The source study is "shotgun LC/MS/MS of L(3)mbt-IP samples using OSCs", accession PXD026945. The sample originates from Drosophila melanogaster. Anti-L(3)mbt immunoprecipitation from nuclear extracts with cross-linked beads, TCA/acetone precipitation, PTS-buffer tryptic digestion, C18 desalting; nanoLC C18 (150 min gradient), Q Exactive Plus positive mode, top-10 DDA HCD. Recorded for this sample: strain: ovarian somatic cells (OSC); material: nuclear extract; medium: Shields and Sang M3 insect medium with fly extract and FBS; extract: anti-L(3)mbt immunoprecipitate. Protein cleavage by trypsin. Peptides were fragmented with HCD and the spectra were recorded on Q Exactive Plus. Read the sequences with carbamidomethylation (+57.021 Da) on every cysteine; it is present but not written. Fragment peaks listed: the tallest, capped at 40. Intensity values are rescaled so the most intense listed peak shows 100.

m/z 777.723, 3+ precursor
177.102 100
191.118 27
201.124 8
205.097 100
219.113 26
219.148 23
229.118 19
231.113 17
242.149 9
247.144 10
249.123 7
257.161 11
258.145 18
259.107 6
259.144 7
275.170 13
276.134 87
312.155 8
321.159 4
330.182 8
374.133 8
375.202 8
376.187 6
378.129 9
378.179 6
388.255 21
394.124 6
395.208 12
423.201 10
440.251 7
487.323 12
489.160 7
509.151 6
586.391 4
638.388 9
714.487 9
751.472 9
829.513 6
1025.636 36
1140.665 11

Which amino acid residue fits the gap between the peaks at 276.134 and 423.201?
The separation is 147.067, consistent with phenylalanine (F) at residue mass 147.068.

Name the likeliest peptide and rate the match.
GFAFVEFDDYDPVDKVVLQK
Certainty: near certain
Other possibilities: -

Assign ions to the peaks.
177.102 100 a2
191.118 27 int(FA-CO)
201.124 8 int(VE-CO)
205.097 100 b2
219.113 26 int(FA)
219.148 23 int(FV-CO)
229.118 19 int(VE)
231.113 17 unknown
242.149 9 int(LQ)
247.144 10 int(FV)
249.123 7 unknown
257.161 11 y2-H2O
258.145 18 y2-NH3
259.107 6 unknown
259.144 7 unknown
275.170 13 y2
276.134 87 b3
312.155 8 int(DPV)
321.159 4 unknown
330.182 8 unknown
374.133 8 unknown
375.202 8 unknown
376.187 6 int(FVE)
378.129 9 int(FDD)
378.179 6 unknown
388.255 21 y3
394.124 6 int(DDY)
395.208 12 a4
423.201 10 b4
440.251 7 int(PVDK)
487.323 12 y4
489.160 7 unknown
509.151 6 int(DDYD)
586.391 4 y5
638.388 9 int(PVDKVV)
714.487 9 y6
751.472 9 unknown
829.513 6 y7
1025.636 36 y9
1140.665 11 y10

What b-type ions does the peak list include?
b2, b3 and b4.